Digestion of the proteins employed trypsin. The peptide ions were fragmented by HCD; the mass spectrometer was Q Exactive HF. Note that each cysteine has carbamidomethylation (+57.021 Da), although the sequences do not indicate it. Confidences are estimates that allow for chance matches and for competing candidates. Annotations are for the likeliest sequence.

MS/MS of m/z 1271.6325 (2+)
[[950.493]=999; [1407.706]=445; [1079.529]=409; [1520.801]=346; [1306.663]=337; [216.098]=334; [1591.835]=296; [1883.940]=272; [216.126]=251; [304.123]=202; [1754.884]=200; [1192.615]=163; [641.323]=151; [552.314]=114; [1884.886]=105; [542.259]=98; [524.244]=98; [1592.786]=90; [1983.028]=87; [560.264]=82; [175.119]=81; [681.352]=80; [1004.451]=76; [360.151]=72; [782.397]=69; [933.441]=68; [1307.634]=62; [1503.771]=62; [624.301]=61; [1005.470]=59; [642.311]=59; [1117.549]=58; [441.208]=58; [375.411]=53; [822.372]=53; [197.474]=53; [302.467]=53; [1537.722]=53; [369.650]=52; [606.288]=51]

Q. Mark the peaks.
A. 175.119 is y1 +R, 552.314 is y4 +YTL, 681.352 is y5 +E, 782.397 is y6 +T, 950.493 is y8 +PA, 1079.529 is y9 +E, 1192.615 is y10 +L, 1306.663 is y11 +N, 1407.706 is y12 +T, 1520.801 is y13 +L, 1591.835 is y14 +A, 1754.884 is y15 +Y, 1883.940 is y16 +E, 1983.028 is y17 +V, 560.264 is b6, 1592.786 is b15, 1503.771 is y13-NH3, 441.208 is b5-H2O, 542.259 is b6-H2O, 641.323 is b7-H2O, 642.311 is b7-NH3, 933.441 is b9-H2O, 1004.451 is b10-H2O, 1005.470 is b10-NH3, 1117.549 is b11-H2O, 216.098 is NT internal, 360.151 is SGNT internal

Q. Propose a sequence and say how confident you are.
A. TVSGNTVEYALTNLEPATEYTLR
Confidence: almost certain

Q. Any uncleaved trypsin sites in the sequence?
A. No.

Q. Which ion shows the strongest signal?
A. The m/z 950.493 peak is y8, meaning the last 8 residues (PATEYTLR), charge 1+.